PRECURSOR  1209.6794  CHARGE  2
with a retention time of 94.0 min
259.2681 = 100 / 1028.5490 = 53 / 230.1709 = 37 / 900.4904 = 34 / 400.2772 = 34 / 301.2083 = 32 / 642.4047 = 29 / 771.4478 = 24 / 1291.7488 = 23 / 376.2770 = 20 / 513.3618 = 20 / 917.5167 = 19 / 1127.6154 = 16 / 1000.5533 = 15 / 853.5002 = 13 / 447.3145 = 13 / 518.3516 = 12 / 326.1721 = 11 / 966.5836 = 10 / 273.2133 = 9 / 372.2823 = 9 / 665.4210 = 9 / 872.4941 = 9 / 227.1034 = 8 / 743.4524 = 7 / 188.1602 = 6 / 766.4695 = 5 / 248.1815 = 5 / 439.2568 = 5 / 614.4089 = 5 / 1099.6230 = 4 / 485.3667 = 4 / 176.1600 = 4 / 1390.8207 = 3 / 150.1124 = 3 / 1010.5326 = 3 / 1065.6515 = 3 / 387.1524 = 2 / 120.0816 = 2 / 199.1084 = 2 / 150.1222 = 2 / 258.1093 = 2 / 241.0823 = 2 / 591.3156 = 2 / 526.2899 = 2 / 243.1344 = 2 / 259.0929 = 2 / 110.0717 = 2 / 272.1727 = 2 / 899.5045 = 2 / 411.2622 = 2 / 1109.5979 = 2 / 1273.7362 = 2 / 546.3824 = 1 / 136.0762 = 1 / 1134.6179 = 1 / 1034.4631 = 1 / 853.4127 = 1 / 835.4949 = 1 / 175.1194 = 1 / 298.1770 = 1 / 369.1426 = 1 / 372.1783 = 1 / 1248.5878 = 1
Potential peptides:
1. (+229.16)-AVLEEEQVPEVLSTFAAK(+229.16) (prob. 0.99)
Elemental formula: C104[13C]8H182N22[15N]2O34
Theoretical neutral mass: 2417.3459 Da
Precursor mass error: -0.7 ppm
Bonds covered: 16 of 17
Source protein: Glutamate--tRNA ligase (gltX, P22250)
Organism: Bacillus subtilis
Neutral mass: 2417.344 Da
Peak labels:
mz,ion
376.2770,y1 +K(+229.16)
447.3145,y2 +A
518.3516,y3 +A
665.4210,y4 +F
766.4695,y5 +T
853.5002,y6 +S
966.5836,y7 +L
1065.6515,y8 +V
1291.7488,y10 +PE
1390.8207,y11 +V
301.2083,b1 +(+229.16)-A
400.2772,b2 +V
513.3618,b3 +L
642.4047,b4 +E
771.4478,b5 +E
900.4904,b6 +E
1028.5490,b7 +Q
1127.6154,b8 +V
835.4949,y6-H2O
1273.7362,y10-H2O
1010.5326,b7-H2O
1109.5979,b8-H2O
273.2133,a1
372.2823,a2
485.3667,a3
614.4089,a4
743.4524,a5
872.4941,a6
1000.5533,a7
1099.6230,a8
199.1084,internal PE-CO
227.1034,internal PE
241.0823,internal EE-H2O
243.1344,internal LE
258.1093,internal EQ
259.0929,internal EE
326.1721,internal VPE
369.1426,internal EEQ-H2O
372.1783,internal LEE
387.1524,internal EEQ
439.2568,internal PEVL
526.2899,internal PEVLS
120.0816,imm(F)
230.1709,cleaved tag

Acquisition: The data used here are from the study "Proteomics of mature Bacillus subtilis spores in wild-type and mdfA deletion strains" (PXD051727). Source species: Bacillus subtilis PY79. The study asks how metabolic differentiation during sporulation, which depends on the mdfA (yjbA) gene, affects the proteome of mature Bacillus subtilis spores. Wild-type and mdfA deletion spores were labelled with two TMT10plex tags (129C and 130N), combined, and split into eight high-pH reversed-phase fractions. Sample details: strain: PY79; material: mature spores; extract: high pH reversed-phase peptide fraction; fraction: 4. The protease here was trypsin. The instrument in this experiment was Orbitrap Fusion.